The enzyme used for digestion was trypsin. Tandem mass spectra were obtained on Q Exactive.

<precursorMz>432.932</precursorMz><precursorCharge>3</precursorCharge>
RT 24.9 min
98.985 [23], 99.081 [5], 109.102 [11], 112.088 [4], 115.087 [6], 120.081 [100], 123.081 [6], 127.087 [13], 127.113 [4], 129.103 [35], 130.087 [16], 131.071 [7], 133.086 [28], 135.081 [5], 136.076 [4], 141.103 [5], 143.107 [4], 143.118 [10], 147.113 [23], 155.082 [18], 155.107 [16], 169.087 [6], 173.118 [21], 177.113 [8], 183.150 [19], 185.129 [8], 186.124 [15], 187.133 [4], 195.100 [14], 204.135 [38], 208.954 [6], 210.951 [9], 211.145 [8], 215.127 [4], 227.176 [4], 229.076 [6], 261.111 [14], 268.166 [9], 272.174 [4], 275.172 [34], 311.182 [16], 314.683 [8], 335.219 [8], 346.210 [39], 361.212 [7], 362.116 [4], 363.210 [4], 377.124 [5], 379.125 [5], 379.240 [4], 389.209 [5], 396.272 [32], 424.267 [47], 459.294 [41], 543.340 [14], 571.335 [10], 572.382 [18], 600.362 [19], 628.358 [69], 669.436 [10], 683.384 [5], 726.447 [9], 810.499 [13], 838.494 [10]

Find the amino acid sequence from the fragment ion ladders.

The precursor, m/z 432.932 with charge state 3+, has neutral mass 1295.774 Da.

Reading the y ions from the C-terminus, with water plus a proton (19.018) as the start:
y1 147.113: +128.095 = K
y2 204.135: +57.022 = G
y3 275.172: +71.037 = A
y4 346.210: +71.038 = A
y5 459.294: +113.084 = L/I
y6 572.382: +113.088 = L/I
y7 669.436: +97.054 = P
y8 726.447: +57.011 = G
Last y ion to whole peptide (MH+): 570.33 = an open gap

Take a proton (1.007) as the start and read the b series from the N-terminus:
b? 311.182: +310.175 = an open gap
b? 424.267: +113.085 = L/I
b? 571.335: +147.068 = F
b? 628.358: +57.023 = G
b? 838.494: +210.136 = a gap that may be L/I + P (this step gives no order)

That gives [310.175 Da]LFGPLLAAGK; these steps do not settle the rest. L is written for L/I.

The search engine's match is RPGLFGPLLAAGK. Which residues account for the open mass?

Gap 310.175 -> RPG (310.175)
Calculated mass 1295.771 Da; observed 1295.774 Da.

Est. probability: 99%
Fragment assignments: imm. R-NH3 112.088, imm. F 120.081, PG-CO internal 127.087, y1-H2O 129.103, y1-NH3 130.087, y1 147.113, PG internal 155.082, PL-CO internal 183.150, LA internal 185.129, y2-H2O 186.124, y2 204.135, PL internal 211.145, LL internal 227.176, PGL internal 268.166, y3 275.172, b3 311.182, b6^2 314.683, y7^2 335.219, y4 346.210, b7^2 363.210, a4 396.272, b4 424.267, y5 459.294, a5 543.340, b5 571.335, y6 572.382, a6 600.362, b6 628.358, y7 669.436, y8 726.447, a8 810.499, b8 838.494